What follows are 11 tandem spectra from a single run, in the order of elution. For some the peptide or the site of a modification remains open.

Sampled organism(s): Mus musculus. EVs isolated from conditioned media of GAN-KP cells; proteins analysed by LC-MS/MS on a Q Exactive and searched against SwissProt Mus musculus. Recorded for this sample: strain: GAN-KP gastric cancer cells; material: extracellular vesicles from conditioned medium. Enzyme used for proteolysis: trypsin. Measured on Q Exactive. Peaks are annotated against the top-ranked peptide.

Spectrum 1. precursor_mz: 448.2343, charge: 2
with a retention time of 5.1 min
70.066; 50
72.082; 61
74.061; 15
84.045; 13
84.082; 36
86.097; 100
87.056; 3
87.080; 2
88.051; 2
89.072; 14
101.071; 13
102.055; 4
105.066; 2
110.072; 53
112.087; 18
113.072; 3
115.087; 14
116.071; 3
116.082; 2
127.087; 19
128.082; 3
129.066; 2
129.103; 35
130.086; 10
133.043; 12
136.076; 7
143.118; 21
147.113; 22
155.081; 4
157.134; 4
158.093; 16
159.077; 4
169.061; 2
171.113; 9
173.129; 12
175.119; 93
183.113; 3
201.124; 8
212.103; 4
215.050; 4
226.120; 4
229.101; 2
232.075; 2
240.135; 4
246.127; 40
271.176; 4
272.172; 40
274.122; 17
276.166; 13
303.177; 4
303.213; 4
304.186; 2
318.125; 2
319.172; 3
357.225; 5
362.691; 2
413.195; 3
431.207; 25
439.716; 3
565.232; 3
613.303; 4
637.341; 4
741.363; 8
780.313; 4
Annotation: no ion series assigned
Sequences that fit: no peptide assigned

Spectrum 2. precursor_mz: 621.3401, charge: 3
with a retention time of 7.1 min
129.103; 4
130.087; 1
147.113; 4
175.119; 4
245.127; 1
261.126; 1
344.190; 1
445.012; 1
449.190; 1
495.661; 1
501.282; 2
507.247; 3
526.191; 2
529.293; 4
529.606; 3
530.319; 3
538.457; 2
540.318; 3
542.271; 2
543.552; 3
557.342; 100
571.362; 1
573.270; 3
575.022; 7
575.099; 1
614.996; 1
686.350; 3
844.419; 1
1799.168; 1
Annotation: 147.113 -> y1 +K, 540.318 -> y4 +FVF, 557.342 -> b5, 129.103 -> y1-H2O, 130.087 -> y1-NH3
Sequences that fit:
1) LMLKAC(cam)KQYWFVFK (60%)

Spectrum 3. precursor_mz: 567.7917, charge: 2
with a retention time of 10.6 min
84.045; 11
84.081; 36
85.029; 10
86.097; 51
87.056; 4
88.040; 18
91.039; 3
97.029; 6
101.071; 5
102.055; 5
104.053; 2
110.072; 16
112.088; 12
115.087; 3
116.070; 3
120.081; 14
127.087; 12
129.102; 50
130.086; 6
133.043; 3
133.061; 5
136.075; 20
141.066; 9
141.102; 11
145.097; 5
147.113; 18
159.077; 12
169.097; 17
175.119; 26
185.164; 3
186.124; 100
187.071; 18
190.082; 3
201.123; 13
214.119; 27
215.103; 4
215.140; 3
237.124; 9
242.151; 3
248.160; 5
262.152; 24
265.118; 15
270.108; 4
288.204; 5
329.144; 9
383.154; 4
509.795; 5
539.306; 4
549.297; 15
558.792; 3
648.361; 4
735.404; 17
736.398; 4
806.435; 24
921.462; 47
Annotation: 175.119 -> y1 +R, 262.152 -> y2 +S, 648.361 -> y5 +MVR, 806.435 -> y7 +TG, 329.144 -> b4, 558.792 -> precursor-H2O++, 104.053 -> Imm-M, 112.088 -> Imm-R-NH3
Sequences that fit:
1) SSGPTGMVRSR (25%)

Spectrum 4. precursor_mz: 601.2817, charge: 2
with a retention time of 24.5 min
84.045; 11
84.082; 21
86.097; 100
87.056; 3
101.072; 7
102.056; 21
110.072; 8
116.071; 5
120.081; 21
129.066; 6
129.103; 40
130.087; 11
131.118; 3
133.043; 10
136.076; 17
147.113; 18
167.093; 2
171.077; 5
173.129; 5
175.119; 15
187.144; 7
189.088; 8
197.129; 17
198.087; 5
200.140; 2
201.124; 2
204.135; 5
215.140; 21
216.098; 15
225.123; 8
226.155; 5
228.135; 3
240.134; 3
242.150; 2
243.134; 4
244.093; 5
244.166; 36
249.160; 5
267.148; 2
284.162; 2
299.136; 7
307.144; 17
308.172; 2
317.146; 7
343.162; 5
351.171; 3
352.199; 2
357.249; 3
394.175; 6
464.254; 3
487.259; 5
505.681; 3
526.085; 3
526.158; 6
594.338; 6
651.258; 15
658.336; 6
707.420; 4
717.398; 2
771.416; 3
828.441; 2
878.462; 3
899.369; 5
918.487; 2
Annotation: no ion series assigned
Sequences that fit: no peptide assigned

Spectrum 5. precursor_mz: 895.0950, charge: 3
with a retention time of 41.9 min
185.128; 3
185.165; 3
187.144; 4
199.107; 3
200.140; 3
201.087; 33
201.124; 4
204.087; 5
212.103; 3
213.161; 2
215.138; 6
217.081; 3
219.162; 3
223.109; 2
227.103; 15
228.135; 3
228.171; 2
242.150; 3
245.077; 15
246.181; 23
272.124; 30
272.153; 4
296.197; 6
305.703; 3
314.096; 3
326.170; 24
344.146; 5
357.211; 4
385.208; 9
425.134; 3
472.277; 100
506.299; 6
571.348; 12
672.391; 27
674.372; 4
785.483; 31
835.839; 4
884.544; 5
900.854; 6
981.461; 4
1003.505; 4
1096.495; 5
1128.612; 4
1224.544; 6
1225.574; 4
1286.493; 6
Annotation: 246.181 -> y2 +VK, 472.277 -> y4 +PE, 571.348 -> y5 +V, 672.391 -> y6 +T, 785.483 -> y7 +L, 884.544 -> y8 +V, 1128.612 -> y10 +DE, 201.087 -> b2 +AE, 272.124 -> b3 +A, 385.208 -> b4 +L, 981.461 -> b10, 1096.495 -> b11 +D, 1224.544 -> b12 +Q, 835.839 -> b16++, 228.171 -> y2-H2O, 357.211 -> y3-H2O, 185.128 -> int(AL), 185.165 -> int(VL-CO), 187.144 -> int(LT-CO), 199.107 -> int(PE-CO), 201.124 -> int(LS), 213.161 -> int(VL), 215.138 -> int(LT), 217.081 -> int(SE), 227.103 -> int(PE), 245.077 -> int(ED), 326.170 -> int(VPE), 344.146 -> int(DEV)
Sequences that fit:
1) AEALSSLHGDDQDSEDEVLTVPEVK (99%)

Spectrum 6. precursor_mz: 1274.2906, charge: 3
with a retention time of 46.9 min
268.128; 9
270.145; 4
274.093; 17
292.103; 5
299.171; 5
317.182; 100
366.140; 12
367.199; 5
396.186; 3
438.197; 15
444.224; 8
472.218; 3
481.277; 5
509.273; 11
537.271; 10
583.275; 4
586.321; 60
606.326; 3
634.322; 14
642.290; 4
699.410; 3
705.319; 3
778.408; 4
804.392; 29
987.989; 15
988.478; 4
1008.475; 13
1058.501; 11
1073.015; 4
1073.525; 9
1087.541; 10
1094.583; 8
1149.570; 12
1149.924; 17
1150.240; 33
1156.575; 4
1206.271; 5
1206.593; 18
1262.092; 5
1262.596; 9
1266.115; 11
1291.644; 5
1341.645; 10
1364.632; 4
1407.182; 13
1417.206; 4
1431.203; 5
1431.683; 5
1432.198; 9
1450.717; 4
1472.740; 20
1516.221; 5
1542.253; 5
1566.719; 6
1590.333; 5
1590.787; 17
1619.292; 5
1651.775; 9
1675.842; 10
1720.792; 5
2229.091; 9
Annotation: no ion series assigned
Sequences that fit: no peptide assigned

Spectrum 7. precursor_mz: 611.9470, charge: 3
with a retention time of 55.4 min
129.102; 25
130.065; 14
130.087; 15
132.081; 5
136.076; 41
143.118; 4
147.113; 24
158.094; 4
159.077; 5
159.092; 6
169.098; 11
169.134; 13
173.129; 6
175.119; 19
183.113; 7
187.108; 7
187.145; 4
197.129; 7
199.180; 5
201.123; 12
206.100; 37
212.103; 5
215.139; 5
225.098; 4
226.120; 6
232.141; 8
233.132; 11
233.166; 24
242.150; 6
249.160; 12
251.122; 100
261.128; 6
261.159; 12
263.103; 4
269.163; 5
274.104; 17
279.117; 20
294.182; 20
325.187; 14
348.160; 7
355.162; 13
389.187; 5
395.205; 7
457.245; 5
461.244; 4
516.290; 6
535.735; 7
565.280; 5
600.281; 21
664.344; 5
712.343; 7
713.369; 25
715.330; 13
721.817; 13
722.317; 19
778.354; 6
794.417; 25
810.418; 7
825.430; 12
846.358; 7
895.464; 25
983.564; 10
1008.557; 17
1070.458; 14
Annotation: 147.113 -> y1 +K, 294.182 -> y2 +F, 457.245 -> y3 +Y, 715.330 -> y5 +EE, 1070.458 -> y8 +SHM, 535.735 -> y8++, 721.817 -> y12++, 778.354 -> y13++ +L, 279.117 -> b2 +MF, 129.102 -> y1-H2O, 130.087 -> y1-NH3, 251.122 -> a2, 274.104 -> int(SAD), 136.076 -> Imm-Y, 722.317 -> y12++ 13C
Sequences that fit:
1) MFLSADVSHMEEYFK (99%)

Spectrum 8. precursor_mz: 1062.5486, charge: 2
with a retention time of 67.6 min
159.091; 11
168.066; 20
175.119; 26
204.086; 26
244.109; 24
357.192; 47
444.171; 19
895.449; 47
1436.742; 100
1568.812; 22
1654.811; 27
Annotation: 175.119 -> y1 +R, 1436.742 -> y12, 1654.811 -> y14 +SM, 244.109 -> b2 +WG, 357.192 -> b3 +L, 159.091 -> Imm-W
Sequences that fit:
1) WGLLSMPIDEEVESLHLR (90%)

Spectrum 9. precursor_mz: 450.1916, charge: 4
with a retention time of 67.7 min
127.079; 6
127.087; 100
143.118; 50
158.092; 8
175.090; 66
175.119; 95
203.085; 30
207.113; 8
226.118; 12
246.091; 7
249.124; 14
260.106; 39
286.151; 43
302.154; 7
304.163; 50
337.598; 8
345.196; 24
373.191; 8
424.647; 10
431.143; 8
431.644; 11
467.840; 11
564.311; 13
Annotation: no ion series assigned
Sequences that fit: no reliable match

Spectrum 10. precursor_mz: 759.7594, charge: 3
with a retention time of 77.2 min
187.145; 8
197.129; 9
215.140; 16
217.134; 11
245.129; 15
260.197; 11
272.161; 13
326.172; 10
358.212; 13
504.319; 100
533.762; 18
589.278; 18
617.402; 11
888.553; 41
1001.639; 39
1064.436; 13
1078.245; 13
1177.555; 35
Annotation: 260.197 -> y2 +LK, 504.319 -> y4 +PF, 617.402 -> y5 +L, 888.553 -> y8 +SAL, 1001.639 -> y9 +L, 215.140 -> b2 +LT, 1177.555 -> b10, 589.278 -> b10++, 197.129 -> b2-H2O, 326.172 -> b3-H2O, 187.145 -> a2, 217.134 -> int(PF-CO), 245.129 -> int(PF), 272.161 -> int(LSA), 358.212 -> int(LPF)
Sequences that fit:
1) LTEPHLDENQVLSALLPFLK (90%)

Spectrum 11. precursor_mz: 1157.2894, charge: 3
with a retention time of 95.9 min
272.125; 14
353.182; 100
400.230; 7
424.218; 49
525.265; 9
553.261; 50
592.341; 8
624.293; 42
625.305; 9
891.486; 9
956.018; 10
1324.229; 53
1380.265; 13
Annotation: 525.265 -> y4, 1324.229 -> y25++, 353.182 -> b3 +(pyro)-QLQ, 424.218 -> b4 +A, 553.261 -> b5 +E, 624.293 -> b6 +A, 891.486 -> y8-H2O, 272.125 -> int(AEA), 592.341 -> int(PPALNV)
Sequences that fit:
1) (pyro)-QLQAEAAQPPALNVVEAAVHAENLITALVNTYK (60%)